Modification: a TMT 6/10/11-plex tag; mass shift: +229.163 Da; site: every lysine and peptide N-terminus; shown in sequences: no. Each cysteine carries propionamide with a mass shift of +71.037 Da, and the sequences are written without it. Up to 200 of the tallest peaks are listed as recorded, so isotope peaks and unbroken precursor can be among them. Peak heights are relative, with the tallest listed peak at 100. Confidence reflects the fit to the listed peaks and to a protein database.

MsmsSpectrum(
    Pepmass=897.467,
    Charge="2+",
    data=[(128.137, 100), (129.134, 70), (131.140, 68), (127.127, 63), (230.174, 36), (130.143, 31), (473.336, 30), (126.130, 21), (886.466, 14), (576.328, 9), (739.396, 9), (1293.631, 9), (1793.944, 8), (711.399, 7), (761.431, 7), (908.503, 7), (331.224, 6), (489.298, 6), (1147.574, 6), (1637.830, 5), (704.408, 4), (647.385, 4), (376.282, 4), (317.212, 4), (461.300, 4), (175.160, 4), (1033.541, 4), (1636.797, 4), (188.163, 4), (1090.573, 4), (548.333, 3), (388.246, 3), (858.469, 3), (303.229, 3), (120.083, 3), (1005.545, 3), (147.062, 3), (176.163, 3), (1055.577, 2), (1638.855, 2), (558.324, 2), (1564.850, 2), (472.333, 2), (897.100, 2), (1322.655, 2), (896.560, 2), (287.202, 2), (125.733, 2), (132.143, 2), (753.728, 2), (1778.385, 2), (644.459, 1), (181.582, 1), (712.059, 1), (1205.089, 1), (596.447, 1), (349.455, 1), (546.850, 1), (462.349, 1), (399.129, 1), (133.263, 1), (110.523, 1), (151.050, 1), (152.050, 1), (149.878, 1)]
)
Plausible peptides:
  TGTSYFFGGCPK, almost certain, 99%
Calculated monoisotopic mass: 1792.9224 Da
Matched intensity: 86%
Bonds covered: 11 of 11
Source protein: Contactin-associated protein 1 (Cntnap1, O54991)
Observed mass: 1792.919 Da
Residues the ladder does not order: none
Interpreted peaks:
376.282: y1
473.336: y2
647.385: y3
704.408: y4
761.431: y5
908.503: y6
1055.577: y7
331.224: b1
388.246: b2
489.298: b3
576.328: b4
739.396: b5
886.466: b6
1033.541: b7
1147.574: b9
303.229: a1
461.300: a3
548.333: a4
711.399: a5
858.469: a6
1005.545: a7
120.083: F immonium
230.174: whole tag
126.130: reporter
127.127: reporter
128.137: reporter
129.134: reporter
130.143: reporter
131.140: reporter
132.143: reporter M+1

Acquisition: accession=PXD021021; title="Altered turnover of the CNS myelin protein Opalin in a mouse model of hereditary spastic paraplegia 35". The sample was obtained from Mus musculus. The study asks how loss of fatty acid 2-hydroxylase (FA2H), the cause of spastic paraplegia 35, changes the protein make-up of central nervous system myelin. Brain myelin from wild-type and FA2H knockout mice aged 6, 13 and 17 months was compared by TMT-labelled quantitative proteomics. Sample conditions: material: brain myelin; mixed conditions: wild type and FA2H knockout at 6, 13 and 17 months. Protein cleavage by trypsin. Acquired on LTQ Orbitrap Velos. Where isotope peaks gave a fragment's charge, it was converted to its singly charged m/z.